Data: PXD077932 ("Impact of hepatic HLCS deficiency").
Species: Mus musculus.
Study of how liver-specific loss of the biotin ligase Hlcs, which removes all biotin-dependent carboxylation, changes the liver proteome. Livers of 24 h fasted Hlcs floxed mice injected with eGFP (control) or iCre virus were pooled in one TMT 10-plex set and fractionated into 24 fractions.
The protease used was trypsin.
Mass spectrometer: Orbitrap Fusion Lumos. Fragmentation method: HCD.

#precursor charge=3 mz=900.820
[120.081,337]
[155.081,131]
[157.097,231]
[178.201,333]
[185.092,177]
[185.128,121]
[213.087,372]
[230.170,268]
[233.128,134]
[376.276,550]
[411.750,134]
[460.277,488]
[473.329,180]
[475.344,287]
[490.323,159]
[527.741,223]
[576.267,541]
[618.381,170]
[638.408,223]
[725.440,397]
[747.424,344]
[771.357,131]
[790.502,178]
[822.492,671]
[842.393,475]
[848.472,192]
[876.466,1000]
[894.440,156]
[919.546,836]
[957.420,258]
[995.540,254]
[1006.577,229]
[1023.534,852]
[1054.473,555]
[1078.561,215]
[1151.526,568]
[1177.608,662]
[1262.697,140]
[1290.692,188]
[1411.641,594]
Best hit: LAADPSVVNLGQGFPDISPPSYVK(+229.16), probability 0.90
Calculated monoisotopic mass: 2699.4373 Da; Matched intensity: 33%; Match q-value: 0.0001; Species: Mus musculus; Precursor neutral mass: 2699.438 Da; Residues the ladder does not order: L1-A2, A3-I17
Fragment assignments:
| m/z | ion |
|---|---|
| 376.276 | y1 |
| 475.344 | y2 |
| 638.408 | y3 |
| 725.440 | y4 |
| 822.492 | y5 |
| 411.750 | y5^2 |
| 919.546 | y6 |
| 460.277 | y6^2 |
| 1006.577 | y7 |
| 185.128 | b2 |
| 120.081 | imm(F) |
| 230.170 | tag ion |